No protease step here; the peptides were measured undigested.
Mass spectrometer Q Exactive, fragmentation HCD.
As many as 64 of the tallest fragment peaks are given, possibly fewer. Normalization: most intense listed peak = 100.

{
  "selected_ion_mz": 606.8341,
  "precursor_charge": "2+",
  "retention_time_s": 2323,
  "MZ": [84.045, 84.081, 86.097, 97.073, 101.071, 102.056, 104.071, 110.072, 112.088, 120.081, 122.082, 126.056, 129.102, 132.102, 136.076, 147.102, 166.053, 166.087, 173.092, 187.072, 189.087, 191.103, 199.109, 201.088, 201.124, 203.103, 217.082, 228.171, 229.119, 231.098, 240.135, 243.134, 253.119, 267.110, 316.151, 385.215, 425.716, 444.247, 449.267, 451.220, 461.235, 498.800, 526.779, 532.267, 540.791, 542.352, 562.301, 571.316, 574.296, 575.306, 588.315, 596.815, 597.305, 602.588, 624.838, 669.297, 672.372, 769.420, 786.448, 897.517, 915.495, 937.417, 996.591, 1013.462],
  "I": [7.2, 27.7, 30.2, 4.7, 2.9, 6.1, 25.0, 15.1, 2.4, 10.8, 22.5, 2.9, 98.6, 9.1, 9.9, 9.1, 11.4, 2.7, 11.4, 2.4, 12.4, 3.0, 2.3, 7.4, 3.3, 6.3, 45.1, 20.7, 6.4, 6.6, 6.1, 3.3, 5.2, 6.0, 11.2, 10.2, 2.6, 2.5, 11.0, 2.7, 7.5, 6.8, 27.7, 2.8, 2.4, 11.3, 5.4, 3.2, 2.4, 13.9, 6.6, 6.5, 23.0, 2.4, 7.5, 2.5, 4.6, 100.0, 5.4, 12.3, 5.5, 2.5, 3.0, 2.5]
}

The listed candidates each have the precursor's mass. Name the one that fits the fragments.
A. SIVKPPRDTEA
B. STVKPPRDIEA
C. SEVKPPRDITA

(C)
b and y ions matched: 2 for A, 2 for B and 13 for C.

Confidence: 99%
Explained peaks: 84.05: imm E-H2O; 84.08: imm K-NH3; 86.10: imm L/I; 102.06: imm E; 112.09: imm R-NH3; 173.09: y2-H2O; 189.09: a2; 191.10: y2; 217.08: b2; 316.15: b3; 385.22: y7++; 444.25: b4; 449.27: y8++; 498.80: y9++; 562.30: b10++; 575.31: y5; 672.37: y6; 769.42: y7; 897.52: y8; 996.59: y9